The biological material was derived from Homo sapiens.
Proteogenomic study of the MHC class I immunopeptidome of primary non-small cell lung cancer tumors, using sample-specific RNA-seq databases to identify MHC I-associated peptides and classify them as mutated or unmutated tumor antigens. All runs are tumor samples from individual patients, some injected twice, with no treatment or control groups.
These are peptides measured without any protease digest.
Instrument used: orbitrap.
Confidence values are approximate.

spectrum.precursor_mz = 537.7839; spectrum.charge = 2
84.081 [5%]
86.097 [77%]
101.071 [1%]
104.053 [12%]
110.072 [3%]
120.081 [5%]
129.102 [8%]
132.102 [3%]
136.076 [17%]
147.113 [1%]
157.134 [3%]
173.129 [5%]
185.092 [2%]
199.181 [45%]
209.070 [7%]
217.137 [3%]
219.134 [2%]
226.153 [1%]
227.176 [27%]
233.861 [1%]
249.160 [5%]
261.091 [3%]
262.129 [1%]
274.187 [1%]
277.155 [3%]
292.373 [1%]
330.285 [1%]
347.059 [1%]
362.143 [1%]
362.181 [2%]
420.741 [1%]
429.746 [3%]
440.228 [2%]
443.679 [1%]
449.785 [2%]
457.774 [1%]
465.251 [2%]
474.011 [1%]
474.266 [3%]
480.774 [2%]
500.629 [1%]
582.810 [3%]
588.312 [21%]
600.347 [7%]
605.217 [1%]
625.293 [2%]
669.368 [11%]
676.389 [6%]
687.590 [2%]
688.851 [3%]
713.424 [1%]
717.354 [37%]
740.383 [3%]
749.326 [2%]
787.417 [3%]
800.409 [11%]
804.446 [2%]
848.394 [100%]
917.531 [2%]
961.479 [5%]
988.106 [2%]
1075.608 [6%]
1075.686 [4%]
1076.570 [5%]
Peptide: LLMENAERV [confident, 99%]
Matched intensity: 65%; Cleavages seen: 6 of 8; Protein: Integrator complex subunit 13 (INTS13, Q9NVM9); Taxon: Homo sapiens; Order taken from the database: A6-E7, R8-V9
Marked peaks: 848.394 [y7] | 86.097 [imm. L/I] | 199.181 [a2] | 717.354 [y6] | 227.176 [b2] | 588.312 [y5] | 104.053 [imm. M] | 961.479 [y8] | 261.091 [internal ME] | 474.266 [y4] | 274.187 [y2]